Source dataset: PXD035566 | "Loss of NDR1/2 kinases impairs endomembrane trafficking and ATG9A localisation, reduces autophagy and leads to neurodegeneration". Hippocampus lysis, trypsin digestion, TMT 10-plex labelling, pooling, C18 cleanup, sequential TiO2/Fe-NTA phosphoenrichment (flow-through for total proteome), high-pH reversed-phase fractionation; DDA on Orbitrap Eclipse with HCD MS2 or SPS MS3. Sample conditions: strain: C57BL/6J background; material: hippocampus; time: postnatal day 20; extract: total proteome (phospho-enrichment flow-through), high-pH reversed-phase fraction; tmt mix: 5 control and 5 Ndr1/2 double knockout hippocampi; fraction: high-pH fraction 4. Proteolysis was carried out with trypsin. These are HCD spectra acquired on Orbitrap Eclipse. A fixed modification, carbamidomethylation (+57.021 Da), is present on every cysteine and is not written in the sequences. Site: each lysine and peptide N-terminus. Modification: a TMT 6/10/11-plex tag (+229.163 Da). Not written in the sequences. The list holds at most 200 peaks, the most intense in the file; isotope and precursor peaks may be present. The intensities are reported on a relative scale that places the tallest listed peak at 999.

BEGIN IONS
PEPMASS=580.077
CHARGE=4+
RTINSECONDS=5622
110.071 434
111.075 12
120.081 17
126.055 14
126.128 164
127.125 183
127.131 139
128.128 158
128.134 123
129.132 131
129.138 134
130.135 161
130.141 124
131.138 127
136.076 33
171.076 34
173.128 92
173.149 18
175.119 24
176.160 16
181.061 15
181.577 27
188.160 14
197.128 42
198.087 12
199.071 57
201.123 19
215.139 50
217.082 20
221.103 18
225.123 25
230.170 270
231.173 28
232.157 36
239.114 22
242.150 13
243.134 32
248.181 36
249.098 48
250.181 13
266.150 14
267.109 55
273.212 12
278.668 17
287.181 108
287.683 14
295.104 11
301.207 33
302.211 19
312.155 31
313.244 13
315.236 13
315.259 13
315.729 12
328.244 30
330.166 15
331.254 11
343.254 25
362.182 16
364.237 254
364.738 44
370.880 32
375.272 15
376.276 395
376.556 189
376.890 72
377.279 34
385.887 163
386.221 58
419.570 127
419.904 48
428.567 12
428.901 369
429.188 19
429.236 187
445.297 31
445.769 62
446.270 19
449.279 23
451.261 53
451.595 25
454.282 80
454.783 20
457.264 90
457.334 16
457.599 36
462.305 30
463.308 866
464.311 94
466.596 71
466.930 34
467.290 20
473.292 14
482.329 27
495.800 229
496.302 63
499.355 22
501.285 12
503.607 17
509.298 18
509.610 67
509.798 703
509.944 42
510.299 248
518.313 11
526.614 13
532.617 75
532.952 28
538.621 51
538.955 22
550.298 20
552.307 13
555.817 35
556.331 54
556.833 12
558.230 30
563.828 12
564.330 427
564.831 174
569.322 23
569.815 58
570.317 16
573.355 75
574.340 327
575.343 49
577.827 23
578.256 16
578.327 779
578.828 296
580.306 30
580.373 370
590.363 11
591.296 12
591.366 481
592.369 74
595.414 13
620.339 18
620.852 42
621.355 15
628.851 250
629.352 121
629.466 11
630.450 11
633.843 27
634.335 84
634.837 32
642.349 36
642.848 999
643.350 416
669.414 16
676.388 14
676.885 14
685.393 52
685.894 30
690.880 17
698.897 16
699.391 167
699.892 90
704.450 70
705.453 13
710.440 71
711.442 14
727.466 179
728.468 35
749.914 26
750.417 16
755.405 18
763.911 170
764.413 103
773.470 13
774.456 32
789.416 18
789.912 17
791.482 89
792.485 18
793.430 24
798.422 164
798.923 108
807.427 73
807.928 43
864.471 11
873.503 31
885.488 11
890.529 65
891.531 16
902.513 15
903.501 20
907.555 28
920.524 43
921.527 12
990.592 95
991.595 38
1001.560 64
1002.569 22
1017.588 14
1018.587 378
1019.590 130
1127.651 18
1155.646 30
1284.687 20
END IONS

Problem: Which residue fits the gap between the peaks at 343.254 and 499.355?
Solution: The peaks are 156.101 apart, matching arginine (R) with residue mass 156.101.

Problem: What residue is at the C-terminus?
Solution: K, lysine.

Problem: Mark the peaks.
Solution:
376.276: y1
463.308: y2
232.157: y2^2
591.366: y3
704.450: y4
791.482: y5
920.524: y6
343.254: b1
499.355: b2
250.181: b2^2
727.466: b4
364.237: b4^2
890.529: b5
445.769: b5^2
1018.587: b6
509.798: b6^2
1155.646: b7
578.327: b7^2
385.887: b7^3
1284.687: b8
642.848: b8^2
428.901: b8^3
699.391: b9^2
466.596: b9^3
763.911: b10^2
509.610: b10^3
807.427: b11^2
538.621: b11^3
445.297: y2-18
573.355: y3-18
574.340: y3-17
287.181: y3-18^2
773.470: y5-18
774.456: y5-17
902.513: y6-18
903.501: y6-17
482.329: b2-17
595.414: b3-17
710.440: b4-17
873.503: b5-17
1001.560: b6-17
501.285: b6-17^2
569.322: b7-18^2
569.815: b7-17^2
633.843: b8-18^2
634.335: b8-17^2
690.880: b9-17^2
755.405: b10-17^2
798.422: b11-18^2
315.259: a1
990.592: a6
1127.651: a7
173.128: int SL-28
199.071: int ES-18
201.123: int SL
215.139: int EI-28
217.082: int ES
225.123: int EI-18
239.114: int HE-28
242.150: int LQ
243.134: int EI
249.098: int HE-18
267.109: int HE
312.155: int IES-18
330.166: int IES
429.188: int YQH
558.230: int YQHE
110.071: H immonium
136.076: Y immonium
230.170: whole tag
126.128: reporter
127.125: reporter
127.131: reporter
128.128: reporter
128.134: reporter
129.132: reporter
129.138: reporter
130.135: reporter
130.141: reporter
131.138: reporter
111.075: H immonium iso1
231.173: whole tag iso1
287.683: y3-18^2 iso1
364.738: b4^2 iso1
377.279: y1 iso1
386.221: b7^3 iso1
429.236: b8^3 iso1
446.270: b5^2 iso1
464.311: y2 iso1
466.930: b9^3 iso1
509.944: b10^3 iso1
510.299: b6^2 iso1
538.955: b11^3 iso1
570.317: b7-17^2 iso1
575.343: y3-17 iso1
578.828: b7^2 iso1
592.369: y3 iso1
634.837: b8-17^2 iso1
643.350: b8^2 iso1
699.892: b9^2 iso1
705.453: y4 iso1
711.442: b4-17 iso1
728.468: b4 iso1
764.413: b10^2 iso1
792.485: y5 iso1
798.923: b11-18^2 iso1
807.928: b11^2 iso1
891.531: b5 iso1
921.527: y6 iso1
991.595: a6 iso1
1002.569: b6-17 iso1
1019.590: b6 iso1

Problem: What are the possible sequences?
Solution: LRLDYQHEIESLQSK
Estimated confidence: 99%